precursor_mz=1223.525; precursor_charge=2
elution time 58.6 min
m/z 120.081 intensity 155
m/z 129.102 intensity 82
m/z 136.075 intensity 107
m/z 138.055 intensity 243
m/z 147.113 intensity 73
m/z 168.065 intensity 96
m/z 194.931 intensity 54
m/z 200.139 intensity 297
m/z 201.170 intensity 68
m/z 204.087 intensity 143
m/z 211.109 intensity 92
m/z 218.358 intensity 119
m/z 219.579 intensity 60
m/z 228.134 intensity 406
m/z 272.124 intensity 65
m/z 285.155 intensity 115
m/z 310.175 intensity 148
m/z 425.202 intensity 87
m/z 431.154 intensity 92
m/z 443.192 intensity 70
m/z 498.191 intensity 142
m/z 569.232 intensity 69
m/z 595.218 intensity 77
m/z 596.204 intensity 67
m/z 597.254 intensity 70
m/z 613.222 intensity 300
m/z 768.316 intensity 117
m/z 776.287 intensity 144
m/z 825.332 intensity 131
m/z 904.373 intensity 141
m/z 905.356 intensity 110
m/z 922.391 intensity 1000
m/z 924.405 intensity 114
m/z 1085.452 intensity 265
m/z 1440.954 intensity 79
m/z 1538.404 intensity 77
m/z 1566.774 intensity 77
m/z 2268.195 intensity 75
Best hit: NLGFDGVDIDWEYPGGNGDDYK - probable
Modifications: none; Chemical formula: C109H148N26O39; Monoisotopic mass: 2445.0397 Da; Share of listed intensity explained: 66%; Bonds covered: 10 of 21; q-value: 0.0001; Observed mass: 2445.035 Da; Termini: one end was not made by the enzyme; Stretches of unproven order: N1-L2, F4-E12, G16-N17, G18-D19
Peak labels: 120.081 Imm-F, 129.102 y1-H2O, 136.075 Imm-Y, 147.113 y1, 200.139 a2, 211.109 b2-NH3, 228.134 b2, 272.124 internal DGV, 285.155 b3, 310.175 y2, 425.202 y3, 431.154 internal DWE, 498.191 internal PGGNGD, 597.254 y5, 768.316 y7, 825.332 y8, 904.373 y9-H2O, 905.356 y9-NH3, 922.391 y9, 1085.452 y10

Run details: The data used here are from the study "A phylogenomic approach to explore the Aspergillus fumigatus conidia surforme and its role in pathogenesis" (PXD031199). The sample: material: conidial surface peptides (trypsin shaving); medium: potato dextrose agar. The proteins underwent trypsin digestion. Spectra from Q Exactive HF.